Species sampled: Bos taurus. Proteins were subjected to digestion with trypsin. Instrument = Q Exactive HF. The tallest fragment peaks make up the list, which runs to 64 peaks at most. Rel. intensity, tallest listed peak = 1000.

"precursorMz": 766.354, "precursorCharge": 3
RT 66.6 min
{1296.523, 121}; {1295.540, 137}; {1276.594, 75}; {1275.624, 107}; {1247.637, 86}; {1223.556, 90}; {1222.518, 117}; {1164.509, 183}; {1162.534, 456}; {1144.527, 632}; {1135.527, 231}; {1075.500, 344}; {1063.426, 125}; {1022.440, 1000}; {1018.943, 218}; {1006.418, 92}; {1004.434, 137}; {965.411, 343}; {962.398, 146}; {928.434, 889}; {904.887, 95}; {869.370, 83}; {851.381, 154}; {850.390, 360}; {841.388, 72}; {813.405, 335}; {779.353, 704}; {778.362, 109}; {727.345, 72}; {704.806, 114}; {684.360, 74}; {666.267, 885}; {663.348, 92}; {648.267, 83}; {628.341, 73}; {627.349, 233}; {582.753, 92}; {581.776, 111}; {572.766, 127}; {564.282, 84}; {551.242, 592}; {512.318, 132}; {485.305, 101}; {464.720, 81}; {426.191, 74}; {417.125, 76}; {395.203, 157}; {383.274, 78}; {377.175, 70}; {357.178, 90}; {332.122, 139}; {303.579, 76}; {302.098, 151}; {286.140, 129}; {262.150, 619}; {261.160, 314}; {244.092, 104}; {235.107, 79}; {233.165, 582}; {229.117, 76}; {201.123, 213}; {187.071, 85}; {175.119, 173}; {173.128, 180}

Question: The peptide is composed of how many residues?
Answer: It has 20 residues.

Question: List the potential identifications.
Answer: FLLDGDEVIMTGHC(pam)QGDGYR (confidence 90%)

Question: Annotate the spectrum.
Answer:
175.119  y1
233.165  a2
261.160  b2
395.203  y3
582.753  y10++
648.267  y11++
704.806  y12++
869.370  y7
904.887  y16++
962.398  y17++
1006.418  y8
1018.943  y18++
1063.426  y9
1075.500  y19++
1295.540  y11

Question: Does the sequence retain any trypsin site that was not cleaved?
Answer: Zero missed sites.

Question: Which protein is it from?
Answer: Fumarylacetoacetase (FAH, A5PKH3), residues 383 to 402.

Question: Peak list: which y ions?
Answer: y1, y3, y7, y8, y9, y10, y11, y12, y16, y17, y18 and y19.